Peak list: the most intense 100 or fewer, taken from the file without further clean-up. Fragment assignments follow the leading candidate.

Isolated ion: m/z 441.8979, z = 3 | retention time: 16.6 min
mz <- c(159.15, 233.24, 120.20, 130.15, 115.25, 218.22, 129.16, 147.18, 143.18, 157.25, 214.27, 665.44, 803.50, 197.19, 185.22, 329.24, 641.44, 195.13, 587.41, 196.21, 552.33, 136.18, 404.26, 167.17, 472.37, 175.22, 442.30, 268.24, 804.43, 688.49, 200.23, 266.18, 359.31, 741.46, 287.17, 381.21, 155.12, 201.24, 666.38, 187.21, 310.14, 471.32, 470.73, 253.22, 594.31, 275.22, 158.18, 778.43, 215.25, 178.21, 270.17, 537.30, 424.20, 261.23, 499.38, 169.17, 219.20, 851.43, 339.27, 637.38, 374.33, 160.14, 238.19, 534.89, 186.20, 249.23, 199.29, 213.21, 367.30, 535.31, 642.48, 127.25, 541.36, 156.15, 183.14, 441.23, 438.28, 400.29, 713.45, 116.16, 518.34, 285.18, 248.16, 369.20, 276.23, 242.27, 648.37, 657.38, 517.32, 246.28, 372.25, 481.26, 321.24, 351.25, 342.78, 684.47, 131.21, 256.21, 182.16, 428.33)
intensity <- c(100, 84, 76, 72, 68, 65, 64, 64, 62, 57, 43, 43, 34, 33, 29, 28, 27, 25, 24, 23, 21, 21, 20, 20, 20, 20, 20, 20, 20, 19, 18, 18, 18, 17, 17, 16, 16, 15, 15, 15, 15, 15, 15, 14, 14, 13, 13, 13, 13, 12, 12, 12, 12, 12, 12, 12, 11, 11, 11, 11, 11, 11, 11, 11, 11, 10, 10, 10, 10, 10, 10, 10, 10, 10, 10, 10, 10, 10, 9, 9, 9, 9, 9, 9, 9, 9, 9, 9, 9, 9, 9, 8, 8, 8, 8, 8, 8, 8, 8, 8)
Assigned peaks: 159.15 (imm. W) | 115.25 (a2) | 218.22 (y2) | 129.16 (y1-18) | 147.18 (y1) | 143.18 (b2) | 803.50 (y7) | 404.26 (y3) | 804.43 (y7 iso1) | 688.49 (y6) | 200.23 (y2-18) | 261.23 (b6^2) | 499.38 (y9^2 or y4-18) | 238.19 (b3-18) | 534.89 (y10^2) | 517.32 (y4) | 256.21 (b3)
Possible peptides:
1) AAIAGHDGNLWAK [99%]
PTMs: none; Molecular formula: C59H90N18O17; Calculated mass: 1322.6731 Da; Matched intensity: 30%; Order taken from the database: A4-H6, G8-N9

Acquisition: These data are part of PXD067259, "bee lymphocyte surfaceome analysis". Sample: Apis mellifera. Experimental condition: material: hemocytes; extract: cell-surface tryptic shaving peptides. The digestion used trypsin. Acquired on Orbitrap Exploris 240 with HCD. Expect fragment mass errors of up to 0.5 m/z.